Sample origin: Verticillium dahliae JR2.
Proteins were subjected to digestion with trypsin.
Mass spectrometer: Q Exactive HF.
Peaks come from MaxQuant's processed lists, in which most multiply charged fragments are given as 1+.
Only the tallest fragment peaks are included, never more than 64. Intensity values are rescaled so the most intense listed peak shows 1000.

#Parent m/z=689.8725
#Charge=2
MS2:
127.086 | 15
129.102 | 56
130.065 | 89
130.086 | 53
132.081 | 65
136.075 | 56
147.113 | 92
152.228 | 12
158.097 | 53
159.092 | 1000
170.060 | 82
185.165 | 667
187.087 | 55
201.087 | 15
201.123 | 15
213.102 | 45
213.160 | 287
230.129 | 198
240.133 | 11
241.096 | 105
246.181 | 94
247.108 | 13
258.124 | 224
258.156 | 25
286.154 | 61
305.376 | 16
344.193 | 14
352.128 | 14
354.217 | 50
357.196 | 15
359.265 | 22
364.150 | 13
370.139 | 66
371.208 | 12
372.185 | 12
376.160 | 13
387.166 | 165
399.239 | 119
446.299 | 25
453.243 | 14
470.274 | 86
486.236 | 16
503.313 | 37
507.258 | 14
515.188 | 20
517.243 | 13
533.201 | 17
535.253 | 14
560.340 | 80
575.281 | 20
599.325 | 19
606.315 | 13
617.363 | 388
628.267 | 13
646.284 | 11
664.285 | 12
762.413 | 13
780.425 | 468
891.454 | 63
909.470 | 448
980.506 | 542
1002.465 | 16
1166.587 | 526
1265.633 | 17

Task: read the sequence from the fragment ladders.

Precursor m/z = 689.8725, charge = 2+, neutral mass = 1377.730 Da.

y ions read from the C-terminal end; the starting point is water plus a proton (19.018):
y1 147.113: +128.095 = K
y2 246.181: +99.068 = V
y3 359.265: +113.084 = L/I
y4 446.299: +87.034 = S
y5 503.313: +57.014 = G
y6 560.340: +57.027 = G
y7 617.363: +57.023 = G
y8 780.425: +163.062 = Y
y9 909.470: +129.045 = E
y10 980.506: +71.036 = A
y11 1166.587: +186.081 = W
End of the y ladder to MH+: 212.15 = a gap, perhaps L/I + V

With a proton (1.007) as the starting point, the b ladder from the N-terminus reads:
b2 213.160: +212.153 = a gap, perhaps L/I + V
b3 399.239: +186.079 = W
b4 470.274: +71.035 = A
b5 599.325: +129.051 = E

Putting the steps together: <gap 212.153>WAEYGGGSLVK. This is not a full sequence. Each L may be isoleucine.

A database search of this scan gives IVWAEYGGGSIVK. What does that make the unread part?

IV accounts for the 212.153 gap (calc. 212.152).
Total: 1377.729 Da calculated, 1377.730 Da from the precursor.

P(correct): 0.99
Annotated peaks:
147.11: y1
246.18: y2
359.27: y3
446.30: y4
503.31: y5
560.34: y6
617.36: y7
780.43: y8
909.47: y9
980.51: y10
1166.59: y11
213.16: b2
399.24: b3
470.27: b4
599.33: b5
129.10: y1-H2O
130.09: y1-NH3
762.41: y8-H2O
891.45: y9-H2O
575.28: y11-NH3++
1002.47: b10-H2O
185.17: a2
201.09: int AE
201.12: int SI
230.13: int WA-CO
258.12: int WA
286.15: int VW
364.15: int AEY
387.17: int WAE
486.24: int VWAE
136.08: imm(Y)
159.09: imm(W)